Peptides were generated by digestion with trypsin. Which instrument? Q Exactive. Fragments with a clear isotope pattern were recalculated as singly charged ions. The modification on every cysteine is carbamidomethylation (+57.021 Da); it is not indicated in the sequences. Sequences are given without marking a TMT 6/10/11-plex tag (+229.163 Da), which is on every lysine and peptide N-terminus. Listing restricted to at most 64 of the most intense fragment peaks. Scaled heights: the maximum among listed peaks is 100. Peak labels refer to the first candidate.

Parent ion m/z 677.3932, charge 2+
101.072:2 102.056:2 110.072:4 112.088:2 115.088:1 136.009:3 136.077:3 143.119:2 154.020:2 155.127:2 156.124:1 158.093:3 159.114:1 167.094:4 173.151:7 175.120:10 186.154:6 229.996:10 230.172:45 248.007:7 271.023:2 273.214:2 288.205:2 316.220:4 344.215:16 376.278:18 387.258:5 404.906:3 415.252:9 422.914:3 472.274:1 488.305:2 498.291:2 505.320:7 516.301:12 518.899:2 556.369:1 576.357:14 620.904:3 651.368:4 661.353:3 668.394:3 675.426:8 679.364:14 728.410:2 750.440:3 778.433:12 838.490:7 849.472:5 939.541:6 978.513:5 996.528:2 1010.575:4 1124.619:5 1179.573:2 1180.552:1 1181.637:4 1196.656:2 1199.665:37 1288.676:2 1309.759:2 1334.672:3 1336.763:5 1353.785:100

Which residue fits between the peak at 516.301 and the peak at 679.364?
A difference of 163.063 is observed; it matches tyrosine (Y), residue mass 163.063.

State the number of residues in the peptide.
It has 8 residues.

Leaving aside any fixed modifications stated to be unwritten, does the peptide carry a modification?
No, none.

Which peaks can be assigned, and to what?
376.278 → y1
505.320 → y2
576.357 → y3
675.426 → y4
838.490 → y5
939.541 → y6
1010.575 → y7
344.215 → b1
415.252 → b2
516.301 → b3
679.364 → b4
778.433 → b5
849.472 → b6
978.513 → b7
498.291 → b3-H2O
661.353 → b4-H2O
316.220 → a1
387.258 → a2
488.305 → a3
651.368 → a4
750.440 → a5
668.394 → precursor-H2O(2+)
1353.785 → precursor
102.056 → imm E
136.077 → imm Y
230.172 → cleaved tag

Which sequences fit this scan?
NATYVAEK
Match confidence: 99%

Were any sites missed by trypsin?
Zero.

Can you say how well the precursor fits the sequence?
Theory gives m/z 677.3926; the error is then +0.9 ppm.

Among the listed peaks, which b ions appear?
b1, b2, b3, b4, b5, b6 and b7.

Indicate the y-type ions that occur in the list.
y1, y2, y3, y4, y5, y6 and y7.